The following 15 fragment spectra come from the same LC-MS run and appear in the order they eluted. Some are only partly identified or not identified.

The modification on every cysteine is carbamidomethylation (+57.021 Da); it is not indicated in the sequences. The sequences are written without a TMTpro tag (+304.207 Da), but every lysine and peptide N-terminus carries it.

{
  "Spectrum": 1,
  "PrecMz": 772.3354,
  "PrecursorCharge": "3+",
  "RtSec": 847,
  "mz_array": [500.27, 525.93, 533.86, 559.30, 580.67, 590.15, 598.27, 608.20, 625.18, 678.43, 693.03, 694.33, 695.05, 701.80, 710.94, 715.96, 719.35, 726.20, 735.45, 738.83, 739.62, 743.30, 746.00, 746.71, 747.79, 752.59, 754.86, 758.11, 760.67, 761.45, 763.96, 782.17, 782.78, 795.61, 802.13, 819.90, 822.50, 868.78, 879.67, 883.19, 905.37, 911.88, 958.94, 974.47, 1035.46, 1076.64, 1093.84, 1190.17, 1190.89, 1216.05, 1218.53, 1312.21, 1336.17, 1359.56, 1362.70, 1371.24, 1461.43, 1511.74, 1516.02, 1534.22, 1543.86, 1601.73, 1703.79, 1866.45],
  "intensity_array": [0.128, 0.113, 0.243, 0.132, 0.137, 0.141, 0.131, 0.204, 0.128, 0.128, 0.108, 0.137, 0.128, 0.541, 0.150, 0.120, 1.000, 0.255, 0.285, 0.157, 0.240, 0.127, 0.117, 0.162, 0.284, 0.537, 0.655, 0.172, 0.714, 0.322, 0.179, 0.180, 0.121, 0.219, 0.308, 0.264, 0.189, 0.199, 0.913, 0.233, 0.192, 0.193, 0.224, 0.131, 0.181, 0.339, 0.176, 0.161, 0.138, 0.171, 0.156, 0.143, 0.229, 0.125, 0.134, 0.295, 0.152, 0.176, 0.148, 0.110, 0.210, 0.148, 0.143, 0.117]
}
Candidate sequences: no reliable match
Precursor neutral mass: 2313.984 Da

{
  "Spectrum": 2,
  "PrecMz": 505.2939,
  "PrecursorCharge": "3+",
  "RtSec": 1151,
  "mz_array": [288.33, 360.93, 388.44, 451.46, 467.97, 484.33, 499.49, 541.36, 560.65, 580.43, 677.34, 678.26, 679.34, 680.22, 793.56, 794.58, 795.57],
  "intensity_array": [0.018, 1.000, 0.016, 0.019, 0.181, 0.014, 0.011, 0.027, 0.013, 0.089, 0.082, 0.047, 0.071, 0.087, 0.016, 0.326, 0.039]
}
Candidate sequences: {"CDVDIRK": "moderate"}
Precursor neutral mass: 1512.860 Da
Ions assigned:
- y1, 451.46
- y3^2, 360.93
- y5^2, 467.97
- b2, 580.43
- b3, 679.34
- b4, 794.58
- b4 iso1, 795.57

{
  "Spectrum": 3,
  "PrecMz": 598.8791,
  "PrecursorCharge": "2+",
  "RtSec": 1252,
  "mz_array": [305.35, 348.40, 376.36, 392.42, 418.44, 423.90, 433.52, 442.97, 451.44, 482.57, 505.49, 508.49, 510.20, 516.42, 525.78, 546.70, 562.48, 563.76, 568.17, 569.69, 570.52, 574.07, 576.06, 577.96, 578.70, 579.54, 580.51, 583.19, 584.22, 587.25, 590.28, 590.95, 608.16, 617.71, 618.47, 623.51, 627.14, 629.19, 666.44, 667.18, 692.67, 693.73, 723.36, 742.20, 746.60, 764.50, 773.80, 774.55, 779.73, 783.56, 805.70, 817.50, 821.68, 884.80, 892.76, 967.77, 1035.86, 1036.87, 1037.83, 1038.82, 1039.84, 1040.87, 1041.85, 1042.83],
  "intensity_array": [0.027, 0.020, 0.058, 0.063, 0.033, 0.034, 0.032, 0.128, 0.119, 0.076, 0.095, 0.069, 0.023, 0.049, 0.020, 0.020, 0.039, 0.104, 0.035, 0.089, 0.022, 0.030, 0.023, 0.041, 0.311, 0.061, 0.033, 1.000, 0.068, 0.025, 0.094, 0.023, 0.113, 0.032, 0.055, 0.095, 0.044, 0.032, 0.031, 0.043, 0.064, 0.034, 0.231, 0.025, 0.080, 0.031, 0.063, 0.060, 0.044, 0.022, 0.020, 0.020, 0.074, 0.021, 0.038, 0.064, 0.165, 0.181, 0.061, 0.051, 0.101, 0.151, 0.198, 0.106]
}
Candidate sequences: no peptide assigned
Precursor neutral mass: 1195.744 Da

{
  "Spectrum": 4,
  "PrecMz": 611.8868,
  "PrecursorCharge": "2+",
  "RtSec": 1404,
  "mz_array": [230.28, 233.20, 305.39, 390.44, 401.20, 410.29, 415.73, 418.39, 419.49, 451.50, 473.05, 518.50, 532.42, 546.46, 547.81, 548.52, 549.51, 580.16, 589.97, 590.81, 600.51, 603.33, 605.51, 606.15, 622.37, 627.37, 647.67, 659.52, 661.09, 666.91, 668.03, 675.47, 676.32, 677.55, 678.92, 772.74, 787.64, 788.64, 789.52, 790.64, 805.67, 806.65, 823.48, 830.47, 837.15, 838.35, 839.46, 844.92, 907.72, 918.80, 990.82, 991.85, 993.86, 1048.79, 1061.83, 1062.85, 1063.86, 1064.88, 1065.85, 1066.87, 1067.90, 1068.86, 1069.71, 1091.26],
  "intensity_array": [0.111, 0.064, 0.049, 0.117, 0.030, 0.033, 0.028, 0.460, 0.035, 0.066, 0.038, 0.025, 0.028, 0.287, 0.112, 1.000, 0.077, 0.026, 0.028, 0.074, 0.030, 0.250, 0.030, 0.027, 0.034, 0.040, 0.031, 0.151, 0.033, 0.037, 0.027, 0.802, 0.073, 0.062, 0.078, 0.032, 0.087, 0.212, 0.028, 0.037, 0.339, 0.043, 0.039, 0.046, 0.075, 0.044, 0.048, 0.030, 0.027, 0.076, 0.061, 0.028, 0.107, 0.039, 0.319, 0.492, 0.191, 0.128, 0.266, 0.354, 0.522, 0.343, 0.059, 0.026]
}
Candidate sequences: no peptide assigned
Precursor neutral mass: 1221.759 Da

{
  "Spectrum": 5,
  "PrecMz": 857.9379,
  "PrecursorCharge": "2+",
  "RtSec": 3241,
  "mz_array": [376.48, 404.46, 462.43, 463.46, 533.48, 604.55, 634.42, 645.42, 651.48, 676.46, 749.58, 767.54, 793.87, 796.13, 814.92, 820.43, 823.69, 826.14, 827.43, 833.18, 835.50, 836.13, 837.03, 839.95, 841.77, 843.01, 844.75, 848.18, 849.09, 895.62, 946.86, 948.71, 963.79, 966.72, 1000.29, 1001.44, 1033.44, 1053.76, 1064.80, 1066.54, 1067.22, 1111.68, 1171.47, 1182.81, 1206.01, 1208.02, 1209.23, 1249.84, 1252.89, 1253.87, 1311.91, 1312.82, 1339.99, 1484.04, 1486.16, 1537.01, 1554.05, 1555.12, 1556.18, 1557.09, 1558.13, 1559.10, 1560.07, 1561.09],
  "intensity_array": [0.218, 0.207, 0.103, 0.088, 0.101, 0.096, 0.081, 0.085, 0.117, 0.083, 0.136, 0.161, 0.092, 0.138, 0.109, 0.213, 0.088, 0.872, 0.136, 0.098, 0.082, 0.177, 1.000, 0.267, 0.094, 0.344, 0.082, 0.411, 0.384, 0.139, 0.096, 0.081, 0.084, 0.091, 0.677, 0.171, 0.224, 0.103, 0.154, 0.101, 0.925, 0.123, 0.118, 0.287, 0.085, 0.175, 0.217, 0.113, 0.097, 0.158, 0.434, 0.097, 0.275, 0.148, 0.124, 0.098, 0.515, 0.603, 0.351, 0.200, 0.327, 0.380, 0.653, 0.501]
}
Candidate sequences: {"VEAYQWSVSEGR": "low"}
Precursor neutral mass: 1713.861 Da
Ions assigned:
- y6, 634.42
- y7, 820.43
- y8, 948.71
- y9, 1111.68
- y10, 1182.81
- y11, 1311.91
- b1, 404.46
- b2, 533.48
- b3, 604.55
- b4, 767.54
- b5, 895.62
- b10, 1484.04
- b4-18, 749.58
- b6-17, 1064.80
- b8-18, 1249.84
- a1, 376.48
- y11 iso1, 1312.82

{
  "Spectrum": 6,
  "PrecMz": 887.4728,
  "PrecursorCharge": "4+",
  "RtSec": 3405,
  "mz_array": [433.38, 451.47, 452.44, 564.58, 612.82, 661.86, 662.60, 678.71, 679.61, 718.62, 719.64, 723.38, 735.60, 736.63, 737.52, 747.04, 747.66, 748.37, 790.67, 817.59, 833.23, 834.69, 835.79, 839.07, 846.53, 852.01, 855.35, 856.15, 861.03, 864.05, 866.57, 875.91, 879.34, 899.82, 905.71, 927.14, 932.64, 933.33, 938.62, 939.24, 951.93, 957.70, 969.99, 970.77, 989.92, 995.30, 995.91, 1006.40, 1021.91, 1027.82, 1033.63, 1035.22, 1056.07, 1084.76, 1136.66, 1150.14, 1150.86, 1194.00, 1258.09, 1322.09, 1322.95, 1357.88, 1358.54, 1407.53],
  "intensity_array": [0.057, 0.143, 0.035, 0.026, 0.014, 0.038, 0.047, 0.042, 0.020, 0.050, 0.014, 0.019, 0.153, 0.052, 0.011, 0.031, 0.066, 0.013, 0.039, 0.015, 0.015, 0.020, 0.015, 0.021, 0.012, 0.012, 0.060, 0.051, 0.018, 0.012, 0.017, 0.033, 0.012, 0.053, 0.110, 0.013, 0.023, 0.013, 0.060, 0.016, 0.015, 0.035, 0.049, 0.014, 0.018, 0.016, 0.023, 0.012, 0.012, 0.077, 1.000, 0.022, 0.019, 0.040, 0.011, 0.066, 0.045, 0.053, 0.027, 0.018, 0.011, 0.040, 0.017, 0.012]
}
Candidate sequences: unassigned
Precursor neutral mass: 3545.862 Da

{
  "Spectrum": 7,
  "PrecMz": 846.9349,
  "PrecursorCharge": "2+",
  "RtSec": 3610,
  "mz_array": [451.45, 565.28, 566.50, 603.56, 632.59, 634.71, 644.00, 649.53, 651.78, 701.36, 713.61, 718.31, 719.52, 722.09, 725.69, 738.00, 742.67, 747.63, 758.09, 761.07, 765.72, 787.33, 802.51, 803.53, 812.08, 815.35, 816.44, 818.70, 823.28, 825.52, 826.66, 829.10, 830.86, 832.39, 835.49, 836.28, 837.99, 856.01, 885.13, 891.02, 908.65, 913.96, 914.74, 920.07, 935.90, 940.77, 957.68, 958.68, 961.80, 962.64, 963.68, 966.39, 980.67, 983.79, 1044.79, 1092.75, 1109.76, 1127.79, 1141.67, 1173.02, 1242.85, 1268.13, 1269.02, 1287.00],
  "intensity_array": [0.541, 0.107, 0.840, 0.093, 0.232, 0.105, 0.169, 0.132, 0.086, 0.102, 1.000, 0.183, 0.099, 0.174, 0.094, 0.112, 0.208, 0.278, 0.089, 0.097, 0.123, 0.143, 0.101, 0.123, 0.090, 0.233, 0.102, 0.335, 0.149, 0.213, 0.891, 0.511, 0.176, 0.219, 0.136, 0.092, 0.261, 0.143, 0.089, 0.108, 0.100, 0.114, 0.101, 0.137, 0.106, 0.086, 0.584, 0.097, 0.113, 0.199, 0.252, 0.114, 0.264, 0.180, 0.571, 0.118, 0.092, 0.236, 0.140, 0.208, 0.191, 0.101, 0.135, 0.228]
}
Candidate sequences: unidentified
Precursor neutral mass: 1691.855 Da

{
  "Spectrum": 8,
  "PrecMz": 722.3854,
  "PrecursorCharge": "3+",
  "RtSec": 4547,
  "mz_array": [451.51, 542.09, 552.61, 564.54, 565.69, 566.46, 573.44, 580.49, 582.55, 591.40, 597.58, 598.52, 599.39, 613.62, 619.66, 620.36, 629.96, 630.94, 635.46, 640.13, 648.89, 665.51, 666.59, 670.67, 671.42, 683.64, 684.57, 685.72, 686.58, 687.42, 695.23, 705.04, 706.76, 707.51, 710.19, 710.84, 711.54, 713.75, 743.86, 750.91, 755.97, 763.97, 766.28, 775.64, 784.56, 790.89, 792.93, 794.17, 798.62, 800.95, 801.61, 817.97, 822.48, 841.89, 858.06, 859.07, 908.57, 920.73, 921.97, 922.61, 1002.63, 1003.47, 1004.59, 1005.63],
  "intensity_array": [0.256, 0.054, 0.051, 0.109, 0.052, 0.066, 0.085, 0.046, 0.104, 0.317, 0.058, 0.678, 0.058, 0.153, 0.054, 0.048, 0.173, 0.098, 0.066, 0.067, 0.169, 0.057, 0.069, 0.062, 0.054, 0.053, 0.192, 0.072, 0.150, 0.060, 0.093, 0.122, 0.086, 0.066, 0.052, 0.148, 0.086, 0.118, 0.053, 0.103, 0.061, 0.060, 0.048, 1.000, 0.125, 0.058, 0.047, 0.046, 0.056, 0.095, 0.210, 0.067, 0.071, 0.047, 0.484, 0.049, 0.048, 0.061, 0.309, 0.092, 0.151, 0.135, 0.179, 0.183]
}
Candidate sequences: {"QDYNQEVDASIFK": "moderate"}
Precursor neutral mass: 2164.134 Da
Ions assigned:
- y1, 451.51
- y2, 598.52
- y3, 711.54
- y4, 798.62
- b7^2, 591.40
- b8^2, 648.89
- b9^2, 684.57
- b11^2, 784.56
- b12^2, 858.06
- b11-18^2, 775.64
- y2 iso1, 599.39

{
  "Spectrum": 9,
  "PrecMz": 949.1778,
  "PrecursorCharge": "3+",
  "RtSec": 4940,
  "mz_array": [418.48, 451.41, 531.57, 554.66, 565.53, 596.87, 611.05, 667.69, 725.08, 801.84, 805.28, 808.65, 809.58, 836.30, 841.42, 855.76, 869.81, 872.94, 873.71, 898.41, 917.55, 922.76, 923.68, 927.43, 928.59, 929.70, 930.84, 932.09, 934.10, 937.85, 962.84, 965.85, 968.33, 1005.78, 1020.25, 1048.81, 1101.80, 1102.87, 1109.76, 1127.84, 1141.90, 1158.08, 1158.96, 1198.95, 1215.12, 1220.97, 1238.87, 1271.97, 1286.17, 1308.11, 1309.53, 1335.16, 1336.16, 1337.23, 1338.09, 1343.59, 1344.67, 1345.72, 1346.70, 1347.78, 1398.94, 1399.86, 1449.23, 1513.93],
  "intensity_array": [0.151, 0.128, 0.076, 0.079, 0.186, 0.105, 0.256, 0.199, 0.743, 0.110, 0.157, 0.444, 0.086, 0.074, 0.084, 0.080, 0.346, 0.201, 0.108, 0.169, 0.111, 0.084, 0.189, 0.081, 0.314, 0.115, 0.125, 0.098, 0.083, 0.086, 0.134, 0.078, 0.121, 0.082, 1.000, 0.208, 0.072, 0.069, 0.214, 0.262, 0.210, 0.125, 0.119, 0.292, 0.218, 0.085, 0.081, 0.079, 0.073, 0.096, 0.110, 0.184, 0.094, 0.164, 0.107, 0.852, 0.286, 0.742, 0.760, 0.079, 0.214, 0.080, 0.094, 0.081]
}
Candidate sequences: unassigned
Precursor neutral mass: 2844.512 Da

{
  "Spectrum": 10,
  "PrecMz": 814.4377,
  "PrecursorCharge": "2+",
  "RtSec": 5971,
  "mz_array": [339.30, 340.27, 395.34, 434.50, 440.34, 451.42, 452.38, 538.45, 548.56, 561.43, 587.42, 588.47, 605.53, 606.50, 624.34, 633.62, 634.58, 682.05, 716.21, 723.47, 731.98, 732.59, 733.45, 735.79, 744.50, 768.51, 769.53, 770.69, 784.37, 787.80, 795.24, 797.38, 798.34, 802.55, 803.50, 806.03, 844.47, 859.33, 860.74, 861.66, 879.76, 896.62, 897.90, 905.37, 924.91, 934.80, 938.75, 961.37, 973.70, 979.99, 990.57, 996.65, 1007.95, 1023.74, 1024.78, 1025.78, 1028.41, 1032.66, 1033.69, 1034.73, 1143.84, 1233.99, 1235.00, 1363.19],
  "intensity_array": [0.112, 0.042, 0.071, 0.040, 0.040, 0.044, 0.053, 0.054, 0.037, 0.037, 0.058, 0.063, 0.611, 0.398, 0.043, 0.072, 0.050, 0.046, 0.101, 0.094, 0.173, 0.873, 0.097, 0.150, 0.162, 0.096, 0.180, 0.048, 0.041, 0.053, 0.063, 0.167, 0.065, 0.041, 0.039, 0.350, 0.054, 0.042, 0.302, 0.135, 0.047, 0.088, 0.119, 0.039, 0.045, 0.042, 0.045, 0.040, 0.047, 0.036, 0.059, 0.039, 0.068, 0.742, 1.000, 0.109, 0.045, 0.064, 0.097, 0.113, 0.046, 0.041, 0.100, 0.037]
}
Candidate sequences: none found
Precursor neutral mass: 1626.861 Da

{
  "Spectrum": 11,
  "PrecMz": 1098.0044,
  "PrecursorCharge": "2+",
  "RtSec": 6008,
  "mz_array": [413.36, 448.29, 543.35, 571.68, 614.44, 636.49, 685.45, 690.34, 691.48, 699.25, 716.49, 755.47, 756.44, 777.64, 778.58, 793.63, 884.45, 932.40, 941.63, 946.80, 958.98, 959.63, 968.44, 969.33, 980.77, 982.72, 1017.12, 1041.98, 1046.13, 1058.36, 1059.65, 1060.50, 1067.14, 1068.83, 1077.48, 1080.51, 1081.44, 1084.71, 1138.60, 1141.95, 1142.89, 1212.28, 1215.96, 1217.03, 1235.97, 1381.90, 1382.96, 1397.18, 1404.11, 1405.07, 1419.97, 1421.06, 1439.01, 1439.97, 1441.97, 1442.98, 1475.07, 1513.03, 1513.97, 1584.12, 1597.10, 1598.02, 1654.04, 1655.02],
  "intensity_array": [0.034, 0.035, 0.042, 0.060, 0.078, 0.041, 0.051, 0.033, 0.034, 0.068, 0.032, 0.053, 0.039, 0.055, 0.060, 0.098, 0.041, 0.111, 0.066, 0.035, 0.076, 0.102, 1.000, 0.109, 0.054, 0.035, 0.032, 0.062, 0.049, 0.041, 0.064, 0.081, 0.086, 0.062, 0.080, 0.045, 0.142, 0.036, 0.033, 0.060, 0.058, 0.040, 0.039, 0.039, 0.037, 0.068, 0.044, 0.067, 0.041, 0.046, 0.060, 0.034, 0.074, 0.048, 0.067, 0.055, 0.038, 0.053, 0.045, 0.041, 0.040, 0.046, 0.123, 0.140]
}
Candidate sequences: unassigned
Precursor neutral mass: 2193.994 Da

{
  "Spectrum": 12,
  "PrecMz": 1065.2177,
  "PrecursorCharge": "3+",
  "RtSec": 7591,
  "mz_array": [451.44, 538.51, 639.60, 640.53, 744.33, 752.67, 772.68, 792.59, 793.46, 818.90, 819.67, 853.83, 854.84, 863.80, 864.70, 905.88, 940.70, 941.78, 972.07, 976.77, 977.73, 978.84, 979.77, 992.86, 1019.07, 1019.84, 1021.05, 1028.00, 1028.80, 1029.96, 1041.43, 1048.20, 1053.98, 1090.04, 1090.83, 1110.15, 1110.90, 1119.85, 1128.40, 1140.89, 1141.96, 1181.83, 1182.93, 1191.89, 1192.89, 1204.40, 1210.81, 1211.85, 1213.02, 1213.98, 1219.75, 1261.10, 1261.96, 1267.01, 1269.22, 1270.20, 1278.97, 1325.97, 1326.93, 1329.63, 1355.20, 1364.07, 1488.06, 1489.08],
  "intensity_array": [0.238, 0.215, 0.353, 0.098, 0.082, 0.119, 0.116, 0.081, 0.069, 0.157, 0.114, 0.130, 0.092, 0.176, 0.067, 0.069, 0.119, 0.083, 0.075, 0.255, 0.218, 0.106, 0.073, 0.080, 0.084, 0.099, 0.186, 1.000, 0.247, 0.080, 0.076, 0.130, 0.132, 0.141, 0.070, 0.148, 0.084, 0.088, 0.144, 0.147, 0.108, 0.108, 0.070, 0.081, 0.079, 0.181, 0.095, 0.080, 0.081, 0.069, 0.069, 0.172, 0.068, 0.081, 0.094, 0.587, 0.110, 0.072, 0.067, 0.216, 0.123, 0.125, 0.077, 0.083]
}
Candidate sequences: {"EDSNILSFDSDGNQNILSSTLTSK": "very high"}
Precursor mass error: +0.9 ppm | Bonds covered: 10 of 23 | Precursor neutral mass: 3192.631 Da
Ions assigned:
- y1, 451.44
- y2, 538.51
- y3, 639.60
- y4, 752.67
- y5, 853.83
- y6, 940.70
- y8, 1140.89
- y16^2, 992.86
- b6, 976.77
- b8, 1210.81
- b9, 1325.97
- y3 iso1, 640.53
- y5 iso1, 854.84
- y6 iso1, 941.78
- y8 iso1, 1141.96
- b8 iso1, 1211.85
- b9 iso1, 1326.93

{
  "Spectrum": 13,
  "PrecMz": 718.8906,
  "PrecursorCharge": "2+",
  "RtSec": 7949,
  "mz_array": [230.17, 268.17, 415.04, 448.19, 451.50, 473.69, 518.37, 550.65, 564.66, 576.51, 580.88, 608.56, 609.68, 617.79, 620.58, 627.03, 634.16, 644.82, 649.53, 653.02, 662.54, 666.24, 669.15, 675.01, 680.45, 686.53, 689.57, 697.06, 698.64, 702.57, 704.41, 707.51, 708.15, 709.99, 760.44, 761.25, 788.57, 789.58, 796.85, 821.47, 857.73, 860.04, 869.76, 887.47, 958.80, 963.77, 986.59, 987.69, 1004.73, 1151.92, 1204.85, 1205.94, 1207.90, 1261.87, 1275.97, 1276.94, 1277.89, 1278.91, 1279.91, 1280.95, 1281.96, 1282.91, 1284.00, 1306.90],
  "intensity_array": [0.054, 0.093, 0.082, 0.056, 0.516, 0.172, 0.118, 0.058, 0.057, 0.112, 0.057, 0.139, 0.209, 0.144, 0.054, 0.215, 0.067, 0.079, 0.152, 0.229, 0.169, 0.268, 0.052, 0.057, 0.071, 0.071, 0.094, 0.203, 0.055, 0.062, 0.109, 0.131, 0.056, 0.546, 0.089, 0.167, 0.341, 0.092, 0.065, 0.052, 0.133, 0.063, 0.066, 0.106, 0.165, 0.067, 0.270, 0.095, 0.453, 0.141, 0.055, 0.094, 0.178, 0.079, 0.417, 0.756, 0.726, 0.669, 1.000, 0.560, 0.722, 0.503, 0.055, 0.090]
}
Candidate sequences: not identified
Precursor neutral mass: 1435.767 Da

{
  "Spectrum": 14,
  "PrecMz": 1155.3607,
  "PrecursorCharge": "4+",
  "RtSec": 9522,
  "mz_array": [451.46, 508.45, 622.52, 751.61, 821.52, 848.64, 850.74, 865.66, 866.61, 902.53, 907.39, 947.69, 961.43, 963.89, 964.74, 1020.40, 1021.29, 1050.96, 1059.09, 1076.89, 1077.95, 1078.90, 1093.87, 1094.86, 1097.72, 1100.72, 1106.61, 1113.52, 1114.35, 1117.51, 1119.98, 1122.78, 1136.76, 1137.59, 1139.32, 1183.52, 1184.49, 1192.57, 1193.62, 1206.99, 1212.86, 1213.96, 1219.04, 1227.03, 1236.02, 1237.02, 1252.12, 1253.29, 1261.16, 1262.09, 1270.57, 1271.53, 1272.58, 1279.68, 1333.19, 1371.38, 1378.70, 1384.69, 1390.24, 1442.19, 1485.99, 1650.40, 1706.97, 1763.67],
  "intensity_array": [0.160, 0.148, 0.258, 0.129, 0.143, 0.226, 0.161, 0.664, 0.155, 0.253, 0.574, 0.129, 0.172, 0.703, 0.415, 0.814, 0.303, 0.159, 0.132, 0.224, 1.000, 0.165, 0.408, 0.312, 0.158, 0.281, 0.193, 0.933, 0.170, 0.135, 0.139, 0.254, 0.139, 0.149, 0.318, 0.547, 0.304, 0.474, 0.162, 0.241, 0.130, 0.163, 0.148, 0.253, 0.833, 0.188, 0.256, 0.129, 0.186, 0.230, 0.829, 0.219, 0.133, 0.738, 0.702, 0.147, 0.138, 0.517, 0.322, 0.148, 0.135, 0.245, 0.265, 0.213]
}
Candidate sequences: {"QTPAQYLAQHEQLLLDASASSPIDSSELLLEVNENGK via the M+1 peak": "high"}
Bonds covered: 18 of 36 | Precursor neutral mass: 4617.414 Da (M+1 peak)
Ions assigned:
- y1, 451.46
- y2, 508.45
- y3, 622.52
- y4, 751.61
- y5, 865.66
- y7, 1093.87
- y8, 1206.99
- b7, 1106.61
- b12^2, 850.74
- b13^2, 907.39
- b14^2, 963.89
- b15^2, 1020.40
- b16^2, 1077.95
- b17^2, 1113.52
- b19^2, 1192.57
- b20^2, 1236.02
- b23^2, 1384.69
- b24^2, 1442.19
- y5-17, 848.64
- y6-17, 947.69
- b19-18^2, 1183.52
- b20-18^2, 1227.03
- b21-18^2, 1270.57
- y5 iso1, 866.61
- y7 iso1, 1094.86

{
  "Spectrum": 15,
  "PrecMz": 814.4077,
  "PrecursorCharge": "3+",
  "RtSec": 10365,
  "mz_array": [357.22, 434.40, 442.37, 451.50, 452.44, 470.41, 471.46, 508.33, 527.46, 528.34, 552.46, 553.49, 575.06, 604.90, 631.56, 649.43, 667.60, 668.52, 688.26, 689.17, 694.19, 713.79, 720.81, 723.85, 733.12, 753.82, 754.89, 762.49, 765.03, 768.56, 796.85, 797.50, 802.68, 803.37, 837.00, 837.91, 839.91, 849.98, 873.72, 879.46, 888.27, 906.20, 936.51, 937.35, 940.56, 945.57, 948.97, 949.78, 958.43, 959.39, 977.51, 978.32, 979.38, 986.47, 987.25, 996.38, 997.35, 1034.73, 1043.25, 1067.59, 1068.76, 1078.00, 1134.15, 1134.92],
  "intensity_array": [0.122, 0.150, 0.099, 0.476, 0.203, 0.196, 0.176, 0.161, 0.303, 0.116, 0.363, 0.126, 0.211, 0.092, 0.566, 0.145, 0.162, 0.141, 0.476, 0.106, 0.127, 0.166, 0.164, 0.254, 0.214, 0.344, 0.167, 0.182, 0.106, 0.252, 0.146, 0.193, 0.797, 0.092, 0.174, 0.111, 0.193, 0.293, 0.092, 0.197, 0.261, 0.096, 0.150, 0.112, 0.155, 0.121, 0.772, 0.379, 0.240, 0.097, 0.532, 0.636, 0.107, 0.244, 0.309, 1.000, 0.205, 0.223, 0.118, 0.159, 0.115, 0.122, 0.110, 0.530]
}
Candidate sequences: {"EPGCETIGLLMSSMDDLIR": "moderate"}
Precursor neutral mass: 2440.201 Da
Ions assigned:
- y6, 762.49
- y8, 936.51
- y9, 1067.59
- b1, 434.40
- b6, 978.32
- b10^2, 688.26
- b11^2, 753.82
- b12^2, 796.85
- b14^2, 906.20
- b18^2, 1134.15
- b9^2 or y5, 631.56
- y8 iso1, 937.35
- b6 iso1, 979.38
- y9 iso1, 1068.76

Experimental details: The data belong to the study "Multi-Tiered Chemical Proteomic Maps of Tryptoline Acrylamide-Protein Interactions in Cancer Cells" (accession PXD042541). In terms of species, the sample is from Homo sapiens. Sample details: strain: Ramos; material: cells. Proteins were subjected to digestion with trypsin. Peptides were fragmented with CID. Low-resolution MS/MS; allow 0.5 m/z on fragment masses.